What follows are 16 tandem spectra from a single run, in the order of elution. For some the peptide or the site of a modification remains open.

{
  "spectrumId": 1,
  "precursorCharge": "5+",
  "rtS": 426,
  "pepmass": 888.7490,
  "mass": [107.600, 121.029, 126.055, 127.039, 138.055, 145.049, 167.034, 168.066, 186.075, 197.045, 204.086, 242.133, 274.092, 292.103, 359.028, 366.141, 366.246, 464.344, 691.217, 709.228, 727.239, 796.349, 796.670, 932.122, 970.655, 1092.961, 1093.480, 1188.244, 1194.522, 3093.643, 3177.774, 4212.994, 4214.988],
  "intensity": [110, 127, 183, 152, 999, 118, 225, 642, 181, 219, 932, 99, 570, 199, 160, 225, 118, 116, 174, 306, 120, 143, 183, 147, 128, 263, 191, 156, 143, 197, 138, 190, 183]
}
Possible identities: no peptide assigned

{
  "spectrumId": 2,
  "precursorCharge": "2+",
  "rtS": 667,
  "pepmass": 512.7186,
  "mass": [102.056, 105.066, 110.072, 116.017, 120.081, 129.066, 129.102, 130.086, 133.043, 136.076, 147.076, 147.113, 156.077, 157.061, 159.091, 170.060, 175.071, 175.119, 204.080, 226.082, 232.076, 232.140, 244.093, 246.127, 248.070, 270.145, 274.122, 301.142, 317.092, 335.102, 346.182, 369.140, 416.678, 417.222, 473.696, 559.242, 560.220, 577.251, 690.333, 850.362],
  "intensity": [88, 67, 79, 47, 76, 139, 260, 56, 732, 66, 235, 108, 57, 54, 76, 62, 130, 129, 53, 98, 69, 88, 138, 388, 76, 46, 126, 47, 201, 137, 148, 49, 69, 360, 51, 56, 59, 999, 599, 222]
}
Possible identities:
1. SSC[Carbamidomethyl]HTGYGR (confidence 55%)
2. something else (confidence 45%)
Annotated peaks: {"175.12": "y1", "232.14": "y2", "690.33": "y6", "850.36": "y7", "175.07": "b2", "335.10": "b3", "416.68": "y7-H2O^2+", "157.06": "b2-H2O", "317.09": "b3-H2O", "147.08": "a2", "110.07": "immonium H", "133.04": "immonium C(cam)", "136.08": "immonium Y"}

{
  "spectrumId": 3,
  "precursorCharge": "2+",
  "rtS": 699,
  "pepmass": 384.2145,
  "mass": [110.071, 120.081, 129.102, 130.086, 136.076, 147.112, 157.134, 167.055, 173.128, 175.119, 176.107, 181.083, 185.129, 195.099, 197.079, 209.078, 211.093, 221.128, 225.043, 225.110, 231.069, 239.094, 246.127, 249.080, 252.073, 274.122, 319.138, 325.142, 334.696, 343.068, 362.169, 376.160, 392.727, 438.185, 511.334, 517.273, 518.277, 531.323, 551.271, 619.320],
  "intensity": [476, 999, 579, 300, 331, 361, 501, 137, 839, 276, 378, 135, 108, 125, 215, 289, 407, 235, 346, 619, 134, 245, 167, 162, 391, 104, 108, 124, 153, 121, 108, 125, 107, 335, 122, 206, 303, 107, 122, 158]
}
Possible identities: not identified

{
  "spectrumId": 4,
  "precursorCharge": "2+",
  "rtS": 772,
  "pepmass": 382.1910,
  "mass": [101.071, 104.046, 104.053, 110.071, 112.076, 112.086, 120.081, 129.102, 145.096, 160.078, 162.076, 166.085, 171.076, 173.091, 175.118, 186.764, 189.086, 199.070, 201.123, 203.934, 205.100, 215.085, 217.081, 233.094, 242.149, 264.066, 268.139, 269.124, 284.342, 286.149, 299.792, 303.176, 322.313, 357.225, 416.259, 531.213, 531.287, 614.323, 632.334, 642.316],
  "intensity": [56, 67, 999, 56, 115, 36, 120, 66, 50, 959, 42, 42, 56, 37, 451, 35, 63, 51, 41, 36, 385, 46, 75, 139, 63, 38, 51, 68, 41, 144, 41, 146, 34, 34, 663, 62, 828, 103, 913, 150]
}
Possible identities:
1. MTGIGER (confidence 35%)
2. something else (confidence 65%)
Annotated peaks: {"175.12": "y1", "531.29": "y5", "632.33": "y6", "233.09": "b2", "286.15": "y2-H2O", "614.32": "y6-H2O", "215.09": "b2-H2O", "205.10": "a2", "104.05": "immonium M", "112.09": "immonium R-NH3"}

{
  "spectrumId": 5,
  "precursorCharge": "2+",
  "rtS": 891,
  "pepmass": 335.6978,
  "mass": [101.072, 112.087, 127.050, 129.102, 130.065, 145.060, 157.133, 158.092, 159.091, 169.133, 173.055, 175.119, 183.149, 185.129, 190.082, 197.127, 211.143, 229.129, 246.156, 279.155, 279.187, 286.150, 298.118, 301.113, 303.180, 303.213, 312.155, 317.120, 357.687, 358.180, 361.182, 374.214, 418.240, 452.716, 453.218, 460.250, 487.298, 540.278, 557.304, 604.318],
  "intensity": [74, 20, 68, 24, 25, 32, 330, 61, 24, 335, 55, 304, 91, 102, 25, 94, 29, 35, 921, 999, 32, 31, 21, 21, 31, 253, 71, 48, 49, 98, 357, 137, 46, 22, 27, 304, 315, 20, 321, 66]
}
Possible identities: not identified

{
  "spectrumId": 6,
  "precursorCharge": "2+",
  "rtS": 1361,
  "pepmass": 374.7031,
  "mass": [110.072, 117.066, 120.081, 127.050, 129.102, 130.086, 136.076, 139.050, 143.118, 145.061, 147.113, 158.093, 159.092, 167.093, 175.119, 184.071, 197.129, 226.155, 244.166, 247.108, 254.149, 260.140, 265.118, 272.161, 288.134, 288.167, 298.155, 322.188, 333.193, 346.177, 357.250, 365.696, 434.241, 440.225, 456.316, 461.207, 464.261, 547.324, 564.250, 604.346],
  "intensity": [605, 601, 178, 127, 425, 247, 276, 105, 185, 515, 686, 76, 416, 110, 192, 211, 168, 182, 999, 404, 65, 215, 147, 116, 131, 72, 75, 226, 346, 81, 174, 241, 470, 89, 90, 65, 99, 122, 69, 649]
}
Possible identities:
1. GSGLTWK (confidence 90%)
Matched intensity: 54% | Order not shown by the fragments: G1-S2
Annotated peaks: {"147.11": "y1", "333.19": "y2", "434.24": "y3", "547.32": "y4", "604.35": "y5", "145.06": "b2", "129.10": "y1-H2O", "130.09": "y1-NH3", "127.05": "b2-H2O", "184.07": "b3-H2O", "117.07": "a2", "365.70": "p-H2O^2+", "254.15": "int GLT-H2O", "260.14": "int TW-CO", "272.16": "int GLT", "288.13": "int TW", "159.09": "immonium W"}

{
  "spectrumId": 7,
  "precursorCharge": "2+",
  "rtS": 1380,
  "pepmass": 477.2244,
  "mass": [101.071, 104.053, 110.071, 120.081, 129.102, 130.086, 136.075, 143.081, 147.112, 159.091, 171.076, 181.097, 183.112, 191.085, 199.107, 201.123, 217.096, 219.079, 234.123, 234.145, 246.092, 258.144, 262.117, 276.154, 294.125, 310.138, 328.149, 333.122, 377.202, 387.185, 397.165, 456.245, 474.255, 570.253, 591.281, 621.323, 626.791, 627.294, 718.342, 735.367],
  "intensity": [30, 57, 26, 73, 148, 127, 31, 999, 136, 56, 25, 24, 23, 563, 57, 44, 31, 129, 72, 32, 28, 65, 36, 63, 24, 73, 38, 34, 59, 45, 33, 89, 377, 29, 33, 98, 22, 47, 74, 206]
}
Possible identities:
1. AM[Oxidation]NMTLEK (confidence 70%)
2. something else (confidence 30%)
Annotated peaks: {"147.11": "y1", "276.15": "y2", "621.32": "y5", "735.37": "y6", "219.08": "b2", "333.12": "b3", "129.10": "y1-H2O", "130.09": "y1-NH3", "258.14": "y2-H2O", "718.34": "y6-NH3", "191.09": "a2", "104.05": "immonium M"}

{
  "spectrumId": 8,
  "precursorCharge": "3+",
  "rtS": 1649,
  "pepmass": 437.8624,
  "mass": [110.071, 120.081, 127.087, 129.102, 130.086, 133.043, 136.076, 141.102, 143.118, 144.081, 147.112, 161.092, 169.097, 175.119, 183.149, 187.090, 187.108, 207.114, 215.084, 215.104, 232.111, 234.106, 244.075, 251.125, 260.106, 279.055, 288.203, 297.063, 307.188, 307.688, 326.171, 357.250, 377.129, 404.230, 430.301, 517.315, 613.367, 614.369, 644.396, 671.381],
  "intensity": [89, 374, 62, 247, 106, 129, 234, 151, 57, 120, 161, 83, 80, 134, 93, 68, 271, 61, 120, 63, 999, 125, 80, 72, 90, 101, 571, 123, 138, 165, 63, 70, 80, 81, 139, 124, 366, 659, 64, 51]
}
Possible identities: no peptide assigned

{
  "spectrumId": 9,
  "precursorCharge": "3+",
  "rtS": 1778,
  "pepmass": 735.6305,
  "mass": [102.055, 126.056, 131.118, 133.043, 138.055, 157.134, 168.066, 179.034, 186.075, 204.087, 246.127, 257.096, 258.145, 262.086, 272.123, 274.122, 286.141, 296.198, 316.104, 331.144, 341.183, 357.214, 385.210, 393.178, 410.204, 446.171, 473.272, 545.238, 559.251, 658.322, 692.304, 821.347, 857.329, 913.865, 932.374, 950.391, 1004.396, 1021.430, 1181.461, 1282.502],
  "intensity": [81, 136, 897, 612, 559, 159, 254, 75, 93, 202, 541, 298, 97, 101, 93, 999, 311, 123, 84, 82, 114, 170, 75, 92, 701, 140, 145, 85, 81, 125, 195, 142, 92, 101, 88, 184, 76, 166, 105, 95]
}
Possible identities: unidentified

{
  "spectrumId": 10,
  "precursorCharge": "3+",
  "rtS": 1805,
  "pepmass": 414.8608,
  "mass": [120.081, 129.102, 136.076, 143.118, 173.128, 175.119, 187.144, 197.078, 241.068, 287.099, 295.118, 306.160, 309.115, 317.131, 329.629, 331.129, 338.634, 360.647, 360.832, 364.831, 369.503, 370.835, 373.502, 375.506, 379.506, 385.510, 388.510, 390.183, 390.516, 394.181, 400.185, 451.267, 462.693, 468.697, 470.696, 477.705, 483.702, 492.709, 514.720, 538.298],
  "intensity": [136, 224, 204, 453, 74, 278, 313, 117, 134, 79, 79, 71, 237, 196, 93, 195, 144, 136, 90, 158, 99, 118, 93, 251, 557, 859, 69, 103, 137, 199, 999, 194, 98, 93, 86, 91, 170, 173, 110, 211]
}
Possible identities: no reliable match

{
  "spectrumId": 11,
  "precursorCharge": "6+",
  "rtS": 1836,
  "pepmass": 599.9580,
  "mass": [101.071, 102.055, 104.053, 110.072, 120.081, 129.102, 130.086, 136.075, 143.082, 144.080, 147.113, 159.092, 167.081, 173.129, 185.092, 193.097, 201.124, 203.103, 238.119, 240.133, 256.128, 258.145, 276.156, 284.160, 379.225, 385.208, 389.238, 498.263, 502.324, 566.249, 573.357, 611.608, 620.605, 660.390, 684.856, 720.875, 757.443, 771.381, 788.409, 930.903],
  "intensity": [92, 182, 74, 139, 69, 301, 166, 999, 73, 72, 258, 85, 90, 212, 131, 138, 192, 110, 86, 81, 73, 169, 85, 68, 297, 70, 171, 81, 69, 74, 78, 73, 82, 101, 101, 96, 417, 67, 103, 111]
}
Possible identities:
1. ISTTENGYTC[Carbamidomethyl]QHWNAQKPHNHGYIPSALLEK (confidence 90%)
Matched intensity: 81% | Order not shown by the fragments: I1-S2, T3-K17, P18-I24
Annotated peaks: {"147.11": "y1", "276.16": "y2", "389.24": "y3", "502.32": "y4", "573.36": "y5", "660.39": "y6", "757.44": "y7", "379.23": "y7^2+", "788.41": "y14^2+", "201.12": "b2", "129.10": "y1-H2O", "130.09": "y1-NH3", "258.15": "y2-H2O", "284.16": "b3-H2O", "385.21": "b4-H2O", "173.13": "a2", "167.08": "int PS-H2O", "185.09": "int PS", "203.10": "int TT", "238.12": "int PSA-H2O", "256.13": "int PSA", "566.25": "int QHWN", "101.07": "immonium Q", "102.06": "immonium E", "110.07": "immonium H", "136.08": "immonium Y", "159.09": "immonium W"}

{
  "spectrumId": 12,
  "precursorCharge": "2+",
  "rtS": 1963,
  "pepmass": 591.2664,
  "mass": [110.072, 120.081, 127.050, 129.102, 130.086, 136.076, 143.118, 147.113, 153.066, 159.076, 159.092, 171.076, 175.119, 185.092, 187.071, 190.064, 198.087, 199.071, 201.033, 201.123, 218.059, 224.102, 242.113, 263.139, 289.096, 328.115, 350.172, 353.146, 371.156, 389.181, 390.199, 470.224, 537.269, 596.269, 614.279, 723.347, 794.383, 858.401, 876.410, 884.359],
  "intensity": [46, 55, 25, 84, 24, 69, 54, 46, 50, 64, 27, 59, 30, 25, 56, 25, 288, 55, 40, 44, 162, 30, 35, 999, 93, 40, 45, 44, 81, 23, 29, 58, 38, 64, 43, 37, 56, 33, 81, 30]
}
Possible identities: unidentified

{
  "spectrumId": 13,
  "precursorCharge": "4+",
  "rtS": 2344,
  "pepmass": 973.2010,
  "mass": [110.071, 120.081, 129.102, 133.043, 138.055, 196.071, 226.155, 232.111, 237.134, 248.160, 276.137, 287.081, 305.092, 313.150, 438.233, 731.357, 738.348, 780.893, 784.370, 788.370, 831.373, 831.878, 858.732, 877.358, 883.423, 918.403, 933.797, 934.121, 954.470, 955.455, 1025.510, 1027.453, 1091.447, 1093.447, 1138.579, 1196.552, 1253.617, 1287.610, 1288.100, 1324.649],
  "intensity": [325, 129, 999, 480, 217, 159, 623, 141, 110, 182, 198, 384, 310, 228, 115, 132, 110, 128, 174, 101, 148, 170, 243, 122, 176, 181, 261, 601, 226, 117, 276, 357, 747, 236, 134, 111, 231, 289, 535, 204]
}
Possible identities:
1. GSC[Carbamidomethyl]VEAM[Oxidation]KPDPKPDGLSEHYDVHADIAAVC[Carbamidomethyl]QTFTK (confidence 90%)
Matched intensity: 70% | Order not shown by the fragments: G1-C3, V4-D10, P11-K12, P13-D21, C30-F33, T34-K35
Annotated peaks: {"248.16": "y2", "784.37": "y6", "883.42": "y7", "954.47": "y8", "1025.51": "y9", "1138.58": "y10", "1253.62": "y11", "1324.65": "y12", "731.36": "y13^2+", "780.89": "y14^2+", "1287.61": "y23^2+", "858.73": "y23^3+", "933.80": "y25^3+", "305.09": "b3", "1091.45": "b10", "129.10": "y1-H2O", "287.08": "b3-H2O", "1027.45": "b10-CH4SO", "226.16": "int KP", "237.13": "int VH", "276.14": "int M[Oxidation]K", "438.23": "int KPDP", "110.07": "immonium H", "120.08": "immonium F", "133.04": "immonium C(cam)"}

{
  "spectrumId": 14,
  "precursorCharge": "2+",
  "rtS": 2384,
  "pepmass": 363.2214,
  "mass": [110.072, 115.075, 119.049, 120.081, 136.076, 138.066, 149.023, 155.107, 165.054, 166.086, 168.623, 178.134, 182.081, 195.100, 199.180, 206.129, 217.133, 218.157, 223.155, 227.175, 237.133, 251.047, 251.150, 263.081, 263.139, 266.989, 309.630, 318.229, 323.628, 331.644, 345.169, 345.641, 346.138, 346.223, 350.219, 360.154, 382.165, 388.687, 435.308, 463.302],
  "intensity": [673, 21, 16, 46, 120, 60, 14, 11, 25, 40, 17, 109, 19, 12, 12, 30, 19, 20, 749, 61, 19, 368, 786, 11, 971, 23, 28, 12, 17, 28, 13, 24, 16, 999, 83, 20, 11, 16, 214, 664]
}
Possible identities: none found

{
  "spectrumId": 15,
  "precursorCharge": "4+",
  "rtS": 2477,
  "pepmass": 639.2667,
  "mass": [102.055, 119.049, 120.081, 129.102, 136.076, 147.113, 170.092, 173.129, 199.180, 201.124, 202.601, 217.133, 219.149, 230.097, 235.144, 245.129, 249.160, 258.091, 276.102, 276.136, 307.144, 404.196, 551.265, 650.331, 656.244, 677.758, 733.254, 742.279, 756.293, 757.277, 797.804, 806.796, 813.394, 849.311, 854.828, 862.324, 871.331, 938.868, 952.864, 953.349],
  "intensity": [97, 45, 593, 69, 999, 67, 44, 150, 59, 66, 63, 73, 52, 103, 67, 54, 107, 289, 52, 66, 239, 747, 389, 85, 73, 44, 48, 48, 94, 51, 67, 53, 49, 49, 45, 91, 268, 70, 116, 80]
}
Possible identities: no peptide assigned

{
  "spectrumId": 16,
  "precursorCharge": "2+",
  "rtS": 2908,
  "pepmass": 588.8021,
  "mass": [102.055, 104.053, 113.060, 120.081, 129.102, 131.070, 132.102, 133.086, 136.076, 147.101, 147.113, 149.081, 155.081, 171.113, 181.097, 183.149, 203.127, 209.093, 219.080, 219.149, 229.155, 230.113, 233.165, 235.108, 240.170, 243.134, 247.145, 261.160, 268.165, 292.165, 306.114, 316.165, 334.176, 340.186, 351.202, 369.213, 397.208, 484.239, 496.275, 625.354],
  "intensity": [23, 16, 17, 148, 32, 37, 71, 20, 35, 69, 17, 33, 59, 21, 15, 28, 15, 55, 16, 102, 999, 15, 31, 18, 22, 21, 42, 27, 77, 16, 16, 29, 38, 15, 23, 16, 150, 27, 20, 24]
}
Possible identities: not identified

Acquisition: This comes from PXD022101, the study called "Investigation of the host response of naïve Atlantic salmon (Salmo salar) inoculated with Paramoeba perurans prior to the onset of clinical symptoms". In terms of species, the sample is from Salmo salar. The sample: material: blood serum. The proteins had been digested by trypsin. Precursors were fragmented using HCD; instrument: Q Exactive.